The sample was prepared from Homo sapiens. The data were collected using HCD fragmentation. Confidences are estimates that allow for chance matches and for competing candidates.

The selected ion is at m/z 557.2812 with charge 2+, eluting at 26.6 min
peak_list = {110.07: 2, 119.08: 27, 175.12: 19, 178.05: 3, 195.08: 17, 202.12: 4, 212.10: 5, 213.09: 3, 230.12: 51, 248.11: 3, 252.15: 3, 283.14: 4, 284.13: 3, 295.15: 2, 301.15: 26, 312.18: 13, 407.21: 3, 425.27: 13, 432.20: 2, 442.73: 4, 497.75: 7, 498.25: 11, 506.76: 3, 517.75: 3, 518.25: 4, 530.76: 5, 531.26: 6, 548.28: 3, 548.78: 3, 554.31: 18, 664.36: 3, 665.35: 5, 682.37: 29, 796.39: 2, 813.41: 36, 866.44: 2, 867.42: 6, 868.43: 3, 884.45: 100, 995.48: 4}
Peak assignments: 175.12 (y1), 312.18 (y2), 425.27 (y3), 554.31 (y4), 682.37 (y5), 813.41 (y6), 407.21 (y6^2+), 884.45 (y7), 442.73 (y7^2+), 506.76 (y8^2+), 230.12 (b2), 301.15 (b3), 432.20 (b4), 295.15 (y2-NH3), 664.36 (y5-H2O), 665.35 (y5-NH3), 796.39 (y6-NH3), 866.44 (y7-H2O), 867.42 (y7-NH3), 995.48 (y8-NH3), 497.75 (y8-H2O^2+), 498.25 (y8-NH3^2+), 212.10 (b2-H2O), 213.09 (b2-NH3), 283.14 (b3-H2O), 284.13 (b3-NH3), 202.12 (a2), 548.28 (prec-H2O^2+), 110.07 (imm H), 548.78 (prec-H2O^2+ M+1)
Putative IDs:
1) TQAMQELHR, very high, 99%
Modifications: none | Chemical formula: C45H76N16O15S | Monoisotopic mass: 1112.5397 Da | Protein match: GTPase IMAP family member 4 (GIMAP4, Q9NUV9) | Residues: 237-245